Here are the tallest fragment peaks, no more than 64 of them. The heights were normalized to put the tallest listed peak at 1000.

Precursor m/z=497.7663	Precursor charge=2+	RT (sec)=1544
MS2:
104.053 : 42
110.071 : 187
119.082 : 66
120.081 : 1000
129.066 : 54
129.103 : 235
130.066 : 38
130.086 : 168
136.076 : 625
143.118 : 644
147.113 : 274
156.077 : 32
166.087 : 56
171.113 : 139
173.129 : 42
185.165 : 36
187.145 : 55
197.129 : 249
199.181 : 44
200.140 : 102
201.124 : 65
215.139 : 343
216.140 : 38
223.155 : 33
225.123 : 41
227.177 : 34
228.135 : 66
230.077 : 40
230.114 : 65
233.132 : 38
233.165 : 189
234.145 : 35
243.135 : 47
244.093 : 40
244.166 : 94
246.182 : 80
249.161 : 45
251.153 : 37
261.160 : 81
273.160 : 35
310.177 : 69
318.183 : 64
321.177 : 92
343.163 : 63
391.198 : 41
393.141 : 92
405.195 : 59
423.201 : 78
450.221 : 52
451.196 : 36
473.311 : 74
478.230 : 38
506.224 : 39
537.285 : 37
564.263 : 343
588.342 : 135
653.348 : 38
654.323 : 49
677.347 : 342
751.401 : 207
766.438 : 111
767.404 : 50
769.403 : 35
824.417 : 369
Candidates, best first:
1. GLFLNESSK	confident, 99%
Modified residues: none | Chemical formula: C44H71N11O15 | Precursor mass error: +5.0 ppm | Share of listed intensity explained: 53% | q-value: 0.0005 | Precursor neutral mass: 993.518 Da | Order taken from the database: G1-L2
Assignments: [(120.081, "imm(F)"), (129.103, "y1-H2O"), (130.086, "y1-NH3"), (143.118, "a2"), (147.113, "y1"), (171.113, "b2"), (200.140, "internal LN-CO"), (228.135, "internal LN"), (233.165, "internal LF-CO"), (234.145, "y2"), (244.093, "internal NE"), (261.160, "internal LF"), (318.183, "b3"), (321.177, "y3"), (450.221, "y4"), (564.263, "y5"), (677.347, "y6"), (824.417, "y7")]

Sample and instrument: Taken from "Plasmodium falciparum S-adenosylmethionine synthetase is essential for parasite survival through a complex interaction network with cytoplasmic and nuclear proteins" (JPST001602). The enzyme used for digestion was trypsin. Spectra were acquired by HCD fragmentation.